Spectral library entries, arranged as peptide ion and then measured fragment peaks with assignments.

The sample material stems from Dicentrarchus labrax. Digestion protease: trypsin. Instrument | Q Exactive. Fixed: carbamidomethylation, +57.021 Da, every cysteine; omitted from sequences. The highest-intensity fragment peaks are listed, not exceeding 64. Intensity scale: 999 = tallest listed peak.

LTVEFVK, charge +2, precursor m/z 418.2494
86.097:999 <immonium L/I>
72.082:526 <immonium V>
186.124:472
120.081:309 <immonium F>
187.144:229 <a2>
621.336:208
219.149:199 <int FV-CO>
435.272:168
175.119:153
129.102:130 <y1-H2O>
147.113:119 <y1>
215.139:117 <b2>
142.123:116
141.102:115
376.187:114 <int VEF>
70.066:111
169.097:104
246.181:101 <y2>
214.119:100
587.387:95
229.118:93 <int VE>
722.409:88 <y6>
393.249:87 <y3>
488.320:76
127.087:76
247.144:75 <int FV>
88.040:70
522.292:66 <y4>
550.299:58
201.124:56 <int TV>
330.166:53 <int TVE>
84.082:50 <immonium K-NH3>
152.107:46
130.087:43 <y1-NH3>
390.210:42
288.203:42
104.053:42
169.134:42
173.129:41 <int TV-CO>
125.108:40
477.234:39 <int TVEF>
197.129:38 <b2-H2O>
490.241:38
71.086:35
136.076:32
400.700:30
442.727:30
87.056:30
74.061:29 <immonium T>
334.139:28
260.197:27
171.149:26
271.176:26
196.769:23
277.119:23 <int EF>
87.451:21
158.093:21
537.276:21
772.185:21
183.113:21 <int TV-H2O>
149.023:20
228.171:20 <y2-H2O>
110.680:20
227.102:19
Estimated probability: 0.99

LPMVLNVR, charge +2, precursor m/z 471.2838
70.066:999 <immonium P>
600.382:581 <y5>
86.097:449 <immonium L/I>
414.741:404 <y7 2+>
731.422:396 <y6>
201.106:369 <int PM-CO>
501.314:362 <y4>
229.100:325 <int PM>
153.102:249
183.149:187 <a2>
211.144:144 <b2>
328.169:125 <int PMV>
175.119:93 <y1>
159.092:89
388.230:86 <y3>
170.060:85
120.081:79
828.475:78 <y7>
104.053:78 <immonium M>
72.081:77 <immonium V>
110.072:64
203.121:54 <int MV-CO>
84.081:44
129.102:41
147.113:39
289.133:34
136.076:31
84.045:30
130.087:29
274.187:28 <y2>
132.081:27
98.061:26
327.202:26 <int VLN>
231.116:25 <int MV>
413.258:24 <a4>
324.173:23 <b3-H2O>
371.205:23 <y3-NH3>
441.252:23 <b4>
342.185:23 <b3>
130.065:18
348.155:18
257.161:18 <y2-NH3>
246.181:18
126.055:18
158.093:18 <y1-NH3>
480.281:17
306.160:16
228.134:15 <int LN>
317.129:15
733.419:14
756.392:13
101.071:13
199.181:13
484.288:13 <y4-NH3>
583.357:13 <y5-NH3>
158.100:13
213.160:11 <int VL>
463.224:11
364.150:10
186.124:10
305.182:10
74.061:10
Estimated probability: 0.99

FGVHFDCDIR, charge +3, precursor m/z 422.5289
120.081:999 <immonium F>
288.203:410 <y2>
110.072:278 <immonium H>
825.354:157 <y6>
481.711:93 <y7 2+>
129.102:91 <int GV-CO>
175.119:87 <y1>
294.156:83 <int GVH>
143.118:82
276.145:79
678.286:79 <y5>
103.055:65
563.260:64 <y4>
675.219:63
672.365:61
642.455:54
130.086:53
336.686:48
136.076:47
575.312:46
285.134:45 <int HF>
251.102:40
529.371:36
544.320:31
147.113:30
237.135:30 <int VH>
615.358:30
175.108:30
257.140:29 <int HF-CO>
559.755:28 <y9 2+>
271.176:28 <y2-NH3>
831.307:28
88.040:26 <immonium D>
157.097:23 <int GV>
260.197:23
104.053:22
158.092:22 <y1-NH3>
166.061:22
712.409:21
203.102:21
962.409:21 <y7>
430.302:20
441.225:20 <b4>
187.144:19
556.251:19
574.312:18
171.113:18
270.181:18
543.325:17
461.269:17
199.180:17
469.183:16
205.097:16 <b2>
141.102:16
671.362:15
355.270:15
356.709:15
460.266:14
159.113:14
400.162:14 <int HFD>
209.140:14 <int VH-CO>
382.151:14
383.265:14
159.092:14
Estimated probability: 0.99

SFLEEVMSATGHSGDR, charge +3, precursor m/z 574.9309
207.113:999 <a2>
120.081:411 <immonium F>
887.396:408 <y9>
235.108:388 <b2>
136.076:358
1018.437:318 <y10>
243.134:259 <int LE>
175.119:244 <y1>
215.139:211 <int LE-CO>
729.327:204 <y7>
193.097:192
628.280:181 <y6>
259.092:172 <int EE>
372.176:162 <int LEE>
129.102:160
800.364:156 <y8>
201.123:135 <int EV-CO>
434.200:111 <y4>
162.091:92
229.118:90 <int EV>
1117.509:88 <y11>
603.309:88
693.672:87
740.369:81
741.361:80
358.160:79 <int EEV>
598.298:76
509.723:75 <y10 2+>
444.203:75 <y9 2+>
571.258:73 <y5>
288.203:70
183.113:68
233.165:66
241.082:63 <int EE-H2O>
340.149:59 <int EEV-H2O>
147.113:58
246.156:58
853.453:57
370.689:56
348.191:54 <b3>
715.382:53
199.180:53
231.098:51 <int EE-CO>
559.758:50
228.134:49
347.167:46 <y3>
365.167:43 <y7 2+>
647.292:42
203.121:41
615.277:40
155.118:39
213.160:38
173.128:37
814.450:37
144.081:37
488.283:36
197.129:36
559.255:35 <y11 2+>
227.175:35
1246.551:34 <y12>
190.053:34
312.155:34
130.086:34
602.300:34
Estimated probability: 0.99

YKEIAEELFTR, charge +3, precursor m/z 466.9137
423.235:999 <y3>
120.081:901 <immonium F>
171.076:575
536.319:546 <y4>
219.080:528
687.439:457
102.055:415 <immonium E>
129.102:387
341.218:358
136.076:357 <immonium Y>
175.119:355 <y1>
276.166:336 <y2>
665.361:308 <y5>
204.134:162
317.218:155
647.351:143 <y5-H2O>
147.113:139
191.118:133
371.228:122 <int KEI>
197.128:120
110.072:120
199.180:114
219.112:111
201.087:107 <int AE>
259.140:105 <y2-NH3>
240.134:102 <int KE-H2O>
247.075:102
430.302:100
292.166:100 <b2>
421.207:99 <b3>
716.434:98
104.053:96
863.414:93 <b7>
258.145:91 <int KE>
233.165:84
215.139:81 <int EI-CO>
758.381:80
605.331:80 <b5>
734.371:80 <b6>
158.092:79 <y1-NH3>
787.470:73
669.430:71
794.402:71 <y6>
343.234:71
534.292:70 <b4>
492.246:69
185.165:67
776.395:66 <y6-H2O>
201.123:64
529.369:64
406.208:58 <y3-NH3>
153.066:58
143.118:57
243.133:56 <int EI>
244.165:55
130.086:55
399.223:54
621.287:54
705.377:54
237.123:52
630.417:52
331.143:50
289.170:49
259.092:49 <int EE>
Estimated probability: 0.99